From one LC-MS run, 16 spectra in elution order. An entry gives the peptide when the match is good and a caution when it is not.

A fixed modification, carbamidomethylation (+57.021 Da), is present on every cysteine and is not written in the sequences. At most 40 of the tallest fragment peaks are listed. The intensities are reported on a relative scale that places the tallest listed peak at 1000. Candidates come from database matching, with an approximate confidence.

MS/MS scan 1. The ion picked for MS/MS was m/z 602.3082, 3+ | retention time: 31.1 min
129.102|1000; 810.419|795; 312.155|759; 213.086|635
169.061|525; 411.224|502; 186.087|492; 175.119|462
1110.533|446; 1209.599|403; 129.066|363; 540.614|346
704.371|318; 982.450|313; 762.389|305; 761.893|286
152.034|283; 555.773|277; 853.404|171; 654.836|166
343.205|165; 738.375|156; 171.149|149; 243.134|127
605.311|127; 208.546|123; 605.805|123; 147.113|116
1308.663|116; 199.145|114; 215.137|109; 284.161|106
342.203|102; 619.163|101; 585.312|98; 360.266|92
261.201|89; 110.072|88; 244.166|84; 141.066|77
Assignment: GQPDVVVKEDE[+14.0157]EYKR 45%; alternatively GQPDVVVKEDEE[+14.0157]YKR 25%; alternatively GQPDVVVKEDEEYK[+14.0157]R 15%
Positional isomers that this scan does not fully resolve.
Observed mass: 1803.903 Da
Labelled peaks under the best match:
129.102|1000 <n/a>; 810.419|795 <y13++>; 312.155|759 <int(PDV)>; 213.086|635 <int(PD)>
169.061|525 <b2-NH3+>; 411.224|502 <int(PDVV)>; 186.087|492 <b2+>; 175.119|462 <y1+>
1110.533|446 <y8+>; 1209.599|403 <y9+>; 129.066|363 <n/a>; 540.614|346 <y13+++>
704.371|318 <y11++>; 982.450|313 <y7+>; 762.389|305 <y12++ isotope>; 761.893|286 <y12++>
152.034|283 <n/a>; 555.773|277 <y8++>; 853.404|171 <y6+>; 654.836|166 <y10++>
343.205|165 <n/a>; 738.375|156 <y5+>; 171.149|149 <int(VV-CO)>; 243.134|127 <n/a>
605.311|127 <y9++>; 208.546|123 <n/a>; 605.805|123 <b11++>; 147.113|116 <n/a>
1308.663|116 <y10+>; 199.145|114 <int(VV)>; 215.137|109 <n/a>; 284.161|106 <n/a>
342.203|102 <n/a>; 619.163|101 <n/a>; 585.312|98 <n/a>; 360.266|92 <n/a>
261.201|89 <n/a>; 110.072|88 <n/a>; 244.166|84 <n/a>; 141.066|77 <n/a>

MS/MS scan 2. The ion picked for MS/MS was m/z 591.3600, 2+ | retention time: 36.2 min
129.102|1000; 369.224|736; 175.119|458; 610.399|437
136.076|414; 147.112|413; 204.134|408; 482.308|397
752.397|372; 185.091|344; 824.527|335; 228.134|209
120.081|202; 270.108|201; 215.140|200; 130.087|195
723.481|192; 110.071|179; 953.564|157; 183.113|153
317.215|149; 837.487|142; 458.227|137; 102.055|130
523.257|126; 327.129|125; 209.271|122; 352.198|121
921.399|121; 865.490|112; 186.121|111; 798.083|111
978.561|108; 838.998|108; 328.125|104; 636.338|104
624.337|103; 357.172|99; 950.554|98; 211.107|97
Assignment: INETLKLPPR selected as M+1 99%
Formula: C53H93N15O15
Cleavages seen: 7 of 9
Observed mass: 1180.705 Da (M+1 peak)
Labelled peaks:
129.102|1000 <n/a>; 369.224|736 <y3+>; 175.119|458 <y1+>; 610.399|437 <y5+>
136.076|414 <n/a>; 147.112|413 <n/a>; 204.134|408 <n/a>; 482.308|397 <y4+>
752.397|372 <n/a>; 185.091|344 <n/a>; 824.527|335 <y7+>; 228.134|209 <b2+>
120.081|202 <n/a>; 270.108|201 <n/a>; 215.140|200 <n/a>; 130.087|195 <n/a>
723.481|192 <y6+>; 110.071|179 <n/a>; 953.564|157 <y8+>; 183.113|153 <n/a>
317.215|149 <n/a>; 837.487|142 <n/a>; 458.227|137 <b4+>; 102.055|130 <E immonium>
523.257|126 <n/a>; 327.129|125 <n/a>; 209.271|122 <n/a>; 352.198|121 <y3-NH3+>
921.399|121 <n/a>; 865.490|112 <n/a>; 186.121|111 <n/a>; 798.083|111 <n/a>
978.561|108 <n/a>; 838.998|108 <n/a>; 328.125|104 <n/a>; 636.338|104 <n/a>
624.337|103 <n/a>; 357.172|99 <b3+>; 950.554|98 <n/a>; 211.107|97 <b2-NH3+>

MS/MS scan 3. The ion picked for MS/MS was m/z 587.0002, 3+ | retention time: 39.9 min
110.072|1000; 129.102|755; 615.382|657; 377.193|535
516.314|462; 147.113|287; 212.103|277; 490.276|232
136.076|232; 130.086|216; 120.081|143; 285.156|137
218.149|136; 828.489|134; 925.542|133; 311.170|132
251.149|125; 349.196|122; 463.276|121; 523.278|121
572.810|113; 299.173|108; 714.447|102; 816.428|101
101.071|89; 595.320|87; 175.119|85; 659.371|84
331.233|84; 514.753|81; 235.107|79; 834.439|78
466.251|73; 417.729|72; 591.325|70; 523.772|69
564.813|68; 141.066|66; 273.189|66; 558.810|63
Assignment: [+26.0157]-GGVHLTKDPNVVGQLAK 90%
Cleavages seen: 12 of 16
Observed mass: 1757.979 Da
Labelled peaks:
110.072|1000 <H immonium>; 129.102|755 <y1-H2O+>; 615.382|657 <y6+>; 377.193|535 <b4+>
516.314|462 <y5+>; 147.113|287 <y1+>; 212.103|277 <int(PN)>; 490.276|232 <b5+>
136.076|232 <n/a>; 130.086|216 <y1-NH3+>; 120.081|143 <n/a>; 285.156|137 <int(VGQ)>
218.149|136 <y2+>; 828.489|134 <y8+>; 925.542|133 <y9+>; 311.170|132 <int(PNV)>
251.149|125 <int(HL)>; 349.196|122 <a4+>; 463.276|121 <y9++>; 523.278|121 <b10++>
572.810|113 <b11++>; 299.173|108 <int(GQL)>; 714.447|102 <y7+>; 816.428|101 <b8-H2O+>
101.071|89 <Q immonium>; 595.320|87 <int(PNVVGQ)>; 175.119|85 <n/a>; 659.371|84 <n/a>
331.233|84 <y3+>; 514.753|81 <b10-NH3++>; 235.107|79 <n/a>; 834.439|78 <b8+>
466.251|73 <b9++>; 417.729|72 <b8++>; 591.325|70 <b6+>; 523.772|69 <n/a>
564.813|68 <n/a>; 141.066|66 <b2+>; 273.189|66 <n/a>; 558.810|63 <n/a>

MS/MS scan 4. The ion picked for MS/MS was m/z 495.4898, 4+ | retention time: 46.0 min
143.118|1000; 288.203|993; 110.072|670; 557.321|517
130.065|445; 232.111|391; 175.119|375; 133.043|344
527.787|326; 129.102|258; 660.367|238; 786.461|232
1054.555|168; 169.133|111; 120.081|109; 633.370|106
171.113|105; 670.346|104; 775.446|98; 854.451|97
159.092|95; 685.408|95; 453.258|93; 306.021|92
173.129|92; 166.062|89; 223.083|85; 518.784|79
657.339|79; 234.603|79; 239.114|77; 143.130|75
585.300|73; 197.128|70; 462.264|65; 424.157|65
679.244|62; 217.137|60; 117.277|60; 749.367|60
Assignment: [+27.9949]-HGSWGSGLDMHTKPWVR 75%
Observed mass: 1977.930 Da
Labelled peaks:
143.118|1000 <n/a>; 288.203|993 <n/a>; 110.072|670 <H immonium>; 557.321|517 <y4+>
130.065|445 <n/a>; 232.111|391 <n/a>; 175.119|375 <y1+>; 133.043|344 <n/a>
527.787|326 <y8++>; 129.102|258 <n/a>; 660.367|238 <n/a>; 786.461|232 <y6+>
1054.555|168 <y8+>; 169.133|111 <n/a>; 120.081|109 <n/a>; 633.370|106 <n/a>
171.113|105 <n/a>; 670.346|104 <y11++>; 775.446|98 <n/a>; 854.451|97 <n/a>
159.092|95 <W immonium>; 685.408|95 <y5+>; 453.258|93 <y7-H2O++>; 306.021|92 <n/a>
173.129|92 <n/a>; 166.062|89 <b1+>; 223.083|85 <b2+>; 518.784|79 <y8-H2O++>
657.339|79 <n/a>; 234.603|79 <n/a>; 239.114|77 <n/a>; 143.130|75 <n/a>
585.300|73 <y9++>; 197.128|70 <n/a>; 462.264|65 <y7++>; 424.157|65 <n/a>
679.244|62 <n/a>; 217.137|60 <n/a>; 117.277|60 <n/a>; 749.367|60 <n/a>

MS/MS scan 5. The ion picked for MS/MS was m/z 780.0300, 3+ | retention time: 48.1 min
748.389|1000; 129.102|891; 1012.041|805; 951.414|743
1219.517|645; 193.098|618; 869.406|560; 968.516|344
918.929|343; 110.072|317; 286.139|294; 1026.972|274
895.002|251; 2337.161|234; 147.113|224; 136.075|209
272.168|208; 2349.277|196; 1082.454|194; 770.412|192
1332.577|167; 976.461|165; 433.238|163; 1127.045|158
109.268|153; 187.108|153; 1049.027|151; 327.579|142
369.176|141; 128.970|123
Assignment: DGLTDVYNKIHMGSCAE[+14.0157]NTAK 35%
Observed mass: 2337.068 Da
Labelled peaks:
748.389|1000 <n/a>; 129.102|891 <y1-H2O+>; 1012.041|805 <n/a>; 951.414|743 <y9+>
1219.517|645 <y11+>; 193.098|618 <n/a>; 869.406|560 <y15++>; 968.516|344 <n/a>
918.929|343 <y16++>; 110.072|317 <H immonium>; 286.139|294 <b3+>; 1026.972|274 <y18++>
895.002|251 <n/a>; 2337.161|234 <n/a>; 147.113|224 <y1+>; 136.075|209 <Y immonium>
272.168|208 <n/a>; 2349.277|196 <n/a>; 1082.454|194 <y10+>; 770.412|192 <n/a>
1332.577|167 <n/a>; 976.461|165 <y17++>; 433.238|163 <y4+>; 1127.045|158 <n/a>
109.268|153 <n/a>; 187.108|153 <n/a>; 1049.027|151 <n/a>; 327.579|142 <n/a>
369.176|141 <b4-H2O+>; 128.970|123 <n/a>

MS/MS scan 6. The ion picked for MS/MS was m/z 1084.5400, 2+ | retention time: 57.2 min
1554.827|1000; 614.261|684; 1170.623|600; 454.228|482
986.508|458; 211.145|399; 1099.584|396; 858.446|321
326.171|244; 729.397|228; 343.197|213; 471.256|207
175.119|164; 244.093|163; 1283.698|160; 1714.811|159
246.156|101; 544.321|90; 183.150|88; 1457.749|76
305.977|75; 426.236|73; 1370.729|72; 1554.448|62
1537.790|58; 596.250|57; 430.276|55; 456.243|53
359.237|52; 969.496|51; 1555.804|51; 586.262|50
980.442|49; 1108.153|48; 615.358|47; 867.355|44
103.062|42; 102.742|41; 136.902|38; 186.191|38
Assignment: [+26.0157]-IADQCPSSLAIQENANALAR 90%
Cleavages seen: 17 of 19
Observed mass: 2167.065 Da
Labelled peaks:
1554.827|1000 <y15+>; 614.261|684 <b5+>; 1170.623|600 <y11+>; 454.228|482 <b4+>
986.508|458 <y9+>; 211.145|399 <b2+>; 1099.584|396 <y10+>; 858.446|321 <y8+>
326.171|244 <b3+>; 729.397|228 <y7+>; 343.197|213 <n/a>; 471.256|207 <n/a>
175.119|164 <y1+>; 244.093|163 <int(DQ)>; 1283.698|160 <y12+>; 1714.811|159 <n/a>
246.156|101 <y2+>; 544.321|90 <y5+>; 183.150|88 <a2+>; 1457.749|76 <n/a>
305.977|75 <n/a>; 426.236|73 <a4+>; 1370.729|72 <y13+>; 1554.448|62 <n/a>
1537.790|58 <y15-NH3+>; 596.250|57 <b5-H2O+>; 430.276|55 <y4+>; 456.243|53 <int(PSSLA)>
359.237|52 <y3+>; 969.496|51 <n/a>; 1555.804|51 <n/a>; 586.262|50 <a5+>
980.442|49 <b9-H2O+>; 1108.153|48 <n/a>; 615.358|47 <y6+>; 867.355|44 <b8-H2O+>
103.062|42 <n/a>; 102.742|41 <n/a>; 136.902|38 <n/a>; 186.191|38 <n/a>

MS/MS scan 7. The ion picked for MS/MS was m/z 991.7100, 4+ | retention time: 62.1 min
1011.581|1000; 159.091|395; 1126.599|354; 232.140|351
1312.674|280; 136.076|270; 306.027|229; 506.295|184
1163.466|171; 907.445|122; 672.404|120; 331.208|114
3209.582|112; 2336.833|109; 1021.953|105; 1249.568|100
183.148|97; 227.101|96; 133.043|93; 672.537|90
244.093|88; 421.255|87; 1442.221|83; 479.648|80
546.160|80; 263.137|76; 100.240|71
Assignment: NSCAADDKATEPLPKDCPVSSYNEWDPLEEVIVGR selected as M+2 40%; alternatively NSCAADDKATEPLPKDCPVSSYN[+0.9840]EWDPLEEVIVGR selected as M+1 15%
A deamidated peptide is hard to tell from a heavier isotope of the unmodified one.
Observed mass: 3962.811 Da (M+2 peak)
Labelled peaks under the best match:
1011.581|1000 <y9+>; 159.091|395 <W immonium>; 1126.599|354 <y10+>; 232.140|351 <y2+>
1312.674|280 <y11+>; 136.076|270 <Y immonium>; 306.027|229 <n/a>; 506.295|184 <y9++>
1163.466|171 <b11+>; 907.445|122 <n/a>; 672.404|120 <y6+>; 331.208|114 <y3+>
3209.582|112 <n/a>; 2336.833|109 <n/a>; 1021.953|105 <n/a>; 1249.568|100 <n/a>
183.148|97 <n/a>; 227.101|96 <int(EP)>; 133.043|93 <C(cam) immonium>; 672.537|90 <n/a>
244.093|88 <int(NE)>; 421.255|87 <n/a>; 1442.221|83 <n/a>; 479.648|80 <n/a>
546.160|80 <n/a>; 263.137|76 <n/a>; 100.240|71 <n/a>

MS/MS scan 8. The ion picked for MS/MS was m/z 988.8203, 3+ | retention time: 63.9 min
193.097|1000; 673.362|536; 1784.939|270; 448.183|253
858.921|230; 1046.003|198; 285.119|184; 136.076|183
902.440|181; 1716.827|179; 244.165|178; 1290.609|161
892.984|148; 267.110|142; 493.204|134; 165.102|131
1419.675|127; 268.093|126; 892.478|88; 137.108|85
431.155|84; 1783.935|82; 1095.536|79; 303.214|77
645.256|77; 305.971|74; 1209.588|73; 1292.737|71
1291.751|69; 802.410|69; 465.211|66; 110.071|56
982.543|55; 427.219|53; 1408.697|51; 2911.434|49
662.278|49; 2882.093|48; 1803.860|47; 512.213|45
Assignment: [+42.0106]-QNYVDLVSSLSPSLESSSQVEPGTDRK 80%
Observed mass: 2963.439 Da
Labelled peaks:
193.097|1000 <n/a>; 673.362|536 <y6+>; 1784.939|270 <n/a>; 448.183|253 <b3+>
858.921|230 <y16++>; 1046.003|198 <y20++>; 285.119|184 <b2+>; 136.076|183 <Y immonium>
902.440|181 <y17++>; 1716.827|179 <y16+>; 244.165|178 <n/a>; 1290.609|161 <y12+>
892.984|148 <n/a>; 267.110|142 <b2-H2O+>; 493.204|134 <n/a>; 165.102|131 <n/a>
1419.675|127 <y13+>; 268.093|126 <b2-NH3+>; 892.478|88 <n/a>; 137.108|85 <n/a>
431.155|84 <b3-NH3+>; 1783.935|82 <n/a>; 1095.536|79 <y21++>; 303.214|77 <y2+>
645.256|77 <b5-NH3+>; 305.971|74 <n/a>; 1209.588|73 <y23++>; 1292.737|71 <n/a>
1291.751|69 <n/a>; 802.410|69 <y7+>; 465.211|66 <n/a>; 110.071|56 <n/a>
982.543|55 <n/a>; 427.219|53 <int(PSLE)>; 1408.697|51 <n/a>; 2911.434|49 <n/a>
662.278|49 <b5+>; 2882.093|48 <n/a>; 1803.860|47 <y17+>; 512.213|45 <n/a>

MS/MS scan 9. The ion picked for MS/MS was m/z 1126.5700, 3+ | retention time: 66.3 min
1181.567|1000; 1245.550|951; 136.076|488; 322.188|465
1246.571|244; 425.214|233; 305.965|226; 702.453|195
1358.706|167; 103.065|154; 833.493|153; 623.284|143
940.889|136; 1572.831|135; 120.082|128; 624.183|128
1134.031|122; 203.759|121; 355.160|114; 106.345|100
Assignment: EGSVTSVNLTKLEGGVAYNVIPATM[+15.9949]SASFDFR selected as M+1 50%; alternatively EGSVTSVNLTKLEGGVAYN[+0.9840]VIPATM[+15.9949]SASFDFR 5%
A deamidated peptide is hard to tell from a heavier isotope of the unmodified one.
Observed mass: 3376.688 Da (M+1 peak)
Labelled peaks under the best match:
1181.567|1000 <n/a>; 1245.550|951 <y11+>; 136.076|488 <Y immonium>; 322.188|465 <y2+>
1246.571|244 <n/a>; 425.214|233 <n/a>; 305.965|226 <n/a>; 702.453|195 <n/a>
1358.706|167 <b13+>; 103.065|154 <n/a>; 833.493|153 <n/a>; 623.284|143 <y11++>
940.889|136 <n/a>; 1572.831|135 <n/a>; 120.082|128 <F immonium>; 624.183|128 <n/a>
1134.031|122 <n/a>; 203.759|121 <n/a>; 355.160|114 <b4-H2O+>; 106.345|100 <n/a>

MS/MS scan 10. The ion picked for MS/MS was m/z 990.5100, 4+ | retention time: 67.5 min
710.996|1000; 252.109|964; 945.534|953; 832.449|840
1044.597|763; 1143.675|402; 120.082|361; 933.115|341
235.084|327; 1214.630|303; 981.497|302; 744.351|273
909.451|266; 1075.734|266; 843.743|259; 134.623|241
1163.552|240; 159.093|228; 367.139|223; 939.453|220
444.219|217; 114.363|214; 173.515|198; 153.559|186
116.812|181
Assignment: NHDMVVVSPILERDSEHGDVLWNTAVVISNSGAVLGK selected as M+1 50%; alternatively NHDMVVVSPILERDSEHGDVLWN[+0.9840]TAVVISNSGAVLGK 10%
A deamidated peptide is hard to tell from a heavier isotope of the unmodified one.
Observed mass: 3958.011 Da (M+1 peak)
Labelled peaks under the best match:
710.996|1000 <b19+++>; 252.109|964 <b2+>; 945.534|953 <y10+>; 832.449|840 <y9+>
1044.597|763 <y11+>; 1143.675|402 <y12+>; 120.082|361 <n/a>; 933.115|341 <n/a>
235.084|327 <b2-NH3+>; 1214.630|303 <n/a>; 981.497|302 <n/a>; 744.351|273 <n/a>
909.451|266 <n/a>; 1075.734|266 <n/a>; 843.743|259 <b22+++>; 134.623|241 <n/a>
1163.552|240 <b21-NH3++>; 159.093|228 <W immonium>; 367.139|223 <b3+>; 939.453|220 <n/a>
444.219|217 <n/a>; 114.363|214 <n/a>; 173.515|198 <n/a>; 153.559|186 <n/a>
116.812|181 <n/a>

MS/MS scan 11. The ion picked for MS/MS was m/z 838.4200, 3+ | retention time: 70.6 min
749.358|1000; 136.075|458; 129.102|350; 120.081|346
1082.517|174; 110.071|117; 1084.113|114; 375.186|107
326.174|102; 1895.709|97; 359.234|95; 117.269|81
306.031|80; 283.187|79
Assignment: LTEAFKYFLQGMGYIPSASMTR selected as M+2 55%
Observed mass: 2512.238 Da (M+2 peak)
Labelled peaks:
749.358|1000 <y7+>; 136.075|458 <Y immonium>; 129.102|350 <n/a>; 120.081|346 <F immonium>
1082.517|174 <y10+>; 110.071|117 <n/a>; 1084.113|114 <n/a>; 375.186|107 <y7++>
326.174|102 <b3-H2O+>; 1895.709|97 <n/a>; 359.234|95 <n/a>; 117.269|81 <n/a>
306.031|80 <n/a>; 283.187|79 <n/a>

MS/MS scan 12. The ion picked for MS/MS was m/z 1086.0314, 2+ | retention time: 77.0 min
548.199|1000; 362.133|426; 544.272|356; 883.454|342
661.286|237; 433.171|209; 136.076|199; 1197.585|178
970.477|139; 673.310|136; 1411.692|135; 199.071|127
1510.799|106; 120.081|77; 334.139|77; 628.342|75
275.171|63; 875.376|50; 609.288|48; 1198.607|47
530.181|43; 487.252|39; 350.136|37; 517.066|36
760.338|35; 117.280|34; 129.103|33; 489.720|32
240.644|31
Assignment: [+26.0157]-DGYADIVDVLNSPLEGPDQK 90%
Cleavages seen: 13 of 19
Observed mass: 2170.048 Da
Labelled peaks:
548.199|1000 <b5+>; 362.133|426 <b3+>; 544.272|356 <y5+>; 883.454|342 <y8+>
661.286|237 <b6+>; 433.171|209 <b4+>; 136.076|199 <Y immonium>; 1197.585|178 <n/a>
970.477|139 <y9+>; 673.310|136 <y6+>; 1411.692|135 <y13+>; 199.071|127 <b2+>
1510.799|106 <n/a>; 120.081|77 <n/a>; 334.139|77 <a3+>; 628.342|75 <n/a>
275.171|63 <y2+>; 875.376|50 <b8+>; 609.288|48 <int(PLEGPD)>; 1198.607|47 <n/a>
530.181|43 <b5-H2O+>; 487.252|39 <y4+>; 350.136|37 <int(YAD)>; 517.066|36 <n/a>
760.338|35 <b7+>; 117.280|34 <n/a>; 129.103|33 <y1-H2O+>; 489.720|32 <n/a>
240.644|31 <n/a>

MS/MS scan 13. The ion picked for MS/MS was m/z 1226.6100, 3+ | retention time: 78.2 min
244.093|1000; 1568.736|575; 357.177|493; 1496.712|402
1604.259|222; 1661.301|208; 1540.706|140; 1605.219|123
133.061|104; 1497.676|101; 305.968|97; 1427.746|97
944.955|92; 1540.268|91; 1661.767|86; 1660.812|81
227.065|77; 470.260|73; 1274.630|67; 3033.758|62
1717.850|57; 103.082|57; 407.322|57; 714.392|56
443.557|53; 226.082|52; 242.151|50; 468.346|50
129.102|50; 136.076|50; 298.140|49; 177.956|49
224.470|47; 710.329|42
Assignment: DQILAGSPEAFFVLNADVCSDFPLSAMLEAHRR selected as M+1 90%
Formula: C162H250N44O50S2
Cleavages seen: 9 of 32
Observed mass: 3676.808 Da (M+1 peak)
Labelled peaks:
244.093|1000 <b2+>; 1568.736|575 <y28++>; 357.177|493 <b3+>; 1496.712|402 <y26++>
1604.259|222 <y29++>; 1661.301|208 <y30++ isotope>; 1540.706|140 <n/a>; 1605.219|123 <n/a>
133.061|104 <n/a>; 1497.676|101 <n/a>; 305.968|97 <n/a>; 1427.746|97 <y12+>
944.955|92 <y16++>; 1540.268|91 <y27++>; 1661.767|86 <n/a>; 1660.812|81 <y30++>
227.065|77 <b2-NH3+>; 470.260|73 <b4+>; 1274.630|67 <y22++>; 3033.758|62 <n/a>
1717.850|57 <n/a>; 103.082|57 <n/a>; 407.322|57 <n/a>; 714.392|56 <y12++>
443.557|53 <n/a>; 226.082|52 <b2-H2O+>; 242.151|50 <int(QI)>; 468.346|50 <n/a>
129.102|50 <n/a>; 136.076|50 <n/a>; 298.140|49 <int(PEA)>; 177.956|49 <n/a>
224.470|47 <n/a>; 710.329|42 <n/a>

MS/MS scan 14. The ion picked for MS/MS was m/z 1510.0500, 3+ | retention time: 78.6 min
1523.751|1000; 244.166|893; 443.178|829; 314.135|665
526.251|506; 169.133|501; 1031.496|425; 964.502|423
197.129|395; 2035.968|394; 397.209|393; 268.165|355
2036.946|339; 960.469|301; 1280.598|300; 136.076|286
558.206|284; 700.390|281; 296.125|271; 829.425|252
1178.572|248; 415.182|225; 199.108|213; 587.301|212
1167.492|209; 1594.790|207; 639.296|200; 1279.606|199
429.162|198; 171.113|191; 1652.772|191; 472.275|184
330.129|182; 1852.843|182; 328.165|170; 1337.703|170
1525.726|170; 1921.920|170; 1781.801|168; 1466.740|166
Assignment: ITVEEALAHPYLEQYYDPTDEPVAEEPFTFAMELDDLPK selected as M+2 90%
Formula: C207H301N43O69S
Cleavages seen: 18 of 38
Observed mass: 4527.128 Da (M+2 peak)
Labelled peaks:
1523.751|1000 <y13+>; 244.166|893 <y2+>; 443.178|829 <int(PTDE)>; 314.135|665 <int(DPT)>
526.251|506 <int(PVAEE)>; 169.133|501 <n/a>; 1031.496|425 <y9+>; 964.502|423 <b9+>
197.129|395 <b2-H2O+>; 2035.968|394 <b17+>; 397.209|393 <int(EPVA)>; 268.165|355 <int(PVA)>
2036.946|339 <n/a>; 960.469|301 <y8+>; 1280.598|300 <n/a>; 136.076|286 <Y immonium>
558.206|284 <n/a>; 700.390|281 <y6+>; 296.125|271 <n/a>; 829.425|252 <y7+>
1178.572|248 <y10+>; 415.182|225 <n/a>; 199.108|213 <int(PT)>; 587.301|212 <y5+>
1167.492|209 <n/a>; 1594.790|207 <b14+>; 639.296|200 <int(PTDEPV)>; 1279.606|199 <y11+>
429.162|198 <int(DPTD)>; 171.113|191 <int(VA)>; 1652.772|191 <y14+>; 472.275|184 <y4+>
330.129|182 <int(EEA)>; 1852.843|182 <y16+>; 328.165|170 <n/a>; 1337.703|170 <b12+>
1525.726|170 <n/a>; 1921.920|170 <n/a>; 1781.801|168 <y15+>; 1466.740|166 <b13+>

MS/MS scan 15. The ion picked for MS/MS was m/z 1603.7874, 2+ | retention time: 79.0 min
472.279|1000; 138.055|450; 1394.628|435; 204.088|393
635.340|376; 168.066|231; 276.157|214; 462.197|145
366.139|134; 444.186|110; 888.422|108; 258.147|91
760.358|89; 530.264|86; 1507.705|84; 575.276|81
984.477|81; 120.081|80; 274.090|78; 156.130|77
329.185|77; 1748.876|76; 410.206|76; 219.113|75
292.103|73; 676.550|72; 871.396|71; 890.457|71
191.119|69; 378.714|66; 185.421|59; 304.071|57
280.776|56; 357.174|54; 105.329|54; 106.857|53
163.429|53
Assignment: AFAGDIANQLATDAVQILGGN[-17.0265]GFNTEYPVEK 20%; alternatively AFAGDIANQLATDAVQILGGNGFN[-17.0265]TEYPVEK 20%
Positional isomers that this scan does not fully resolve.
Observed mass: 3205.560 Da
Labelled peaks under the best match:
472.279|1000 <y4+>; 138.055|450 <n/a>; 1394.628|435 <y13+>; 204.088|393 <n/a>
635.340|376 <y5+>; 168.066|231 <n/a>; 276.157|214 <y2+>; 462.197|145 <b5+>
366.139|134 <n/a>; 444.186|110 <b5-H2O+>; 888.422|108 <b9+>; 258.147|91 <y2-H2O+>
760.358|89 <b8+>; 530.264|86 <n/a>; 1507.705|84 <y14+>; 575.276|81 <b6+>
984.477|81 <b10-NH3+>; 120.081|80 <F immonium>; 274.090|78 <n/a>; 156.130|77 <n/a>
329.185|77 <n/a>; 1748.876|76 <y16+>; 410.206|76 <n/a>; 219.113|75 <b2+>
292.103|73 <n/a>; 676.550|72 <n/a>; 871.396|71 <b9-NH3+>; 890.457|71 <n/a>
191.119|69 <a2+>; 378.714|66 <n/a>; 185.421|59 <n/a>; 304.071|57 <n/a>
280.776|56 <n/a>; 357.174|54 <n/a>; 105.329|54 <n/a>; 106.857|53 <n/a>
163.429|53 <n/a>

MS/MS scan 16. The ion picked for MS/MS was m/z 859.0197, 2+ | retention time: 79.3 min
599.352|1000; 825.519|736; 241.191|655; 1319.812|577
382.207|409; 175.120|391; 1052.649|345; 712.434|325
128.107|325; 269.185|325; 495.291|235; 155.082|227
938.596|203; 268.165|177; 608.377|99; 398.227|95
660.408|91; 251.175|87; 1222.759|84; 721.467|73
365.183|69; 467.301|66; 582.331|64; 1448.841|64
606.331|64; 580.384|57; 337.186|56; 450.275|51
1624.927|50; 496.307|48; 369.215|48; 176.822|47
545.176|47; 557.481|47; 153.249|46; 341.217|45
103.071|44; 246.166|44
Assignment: [+42.0106]-ILEPGLNILIPVLDR 85%
Formula: C80H137N19O22
Cleavages seen: 9 of 14
Observed mass: 1716.025 Da
Labelled peaks:
599.352|1000 <y5+>; 825.519|736 <y7+>; 241.191|655 <a2+>; 1319.812|577 <y12+>
382.207|409 <int(PGLN)>; 175.120|391 <y1+>; 1052.649|345 <y9+>; 712.434|325 <y6+>
128.107|325 <a1+>; 269.185|325 <b2+>; 495.291|235 <b4+>; 155.082|227 <int(PG)>
938.596|203 <y8+>; 268.165|177 <int(PGL)>; 608.377|99 <int(PGLNIL)>; 398.227|95 <b3+>
660.408|91 <y12++>; 251.175|87 <b2-H2O+>; 1222.759|84 <y11+>; 721.467|73 <n/a>
365.183|69 <n/a>; 467.301|66 <n/a>; 582.331|64 <y5-NH3+>; 1448.841|64 <y13+>
606.331|64 <n/a>; 580.384|57 <n/a>; 337.186|56 <n/a>; 450.275|51 <n/a>
1624.927|50 <n/a>; 496.307|48 <n/a>; 369.215|48 <n/a>; 176.822|47 <n/a>
545.176|47 <n/a>; 557.481|47 <n/a>; 153.249|46 <n/a>; 341.217|45 <int(LNI)>
103.071|44 <n/a>; 246.166|44 <n/a>

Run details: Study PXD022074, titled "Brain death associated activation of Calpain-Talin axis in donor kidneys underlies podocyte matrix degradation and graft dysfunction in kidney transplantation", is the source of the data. Organism of origin: Homo sapiens. Recorded for this sample: run type: fraction series; material: kidney cortex biopsy, pooled; fraction: gel slice 15. Cleaved with trypsin. Instrument used: Q Exactive HF.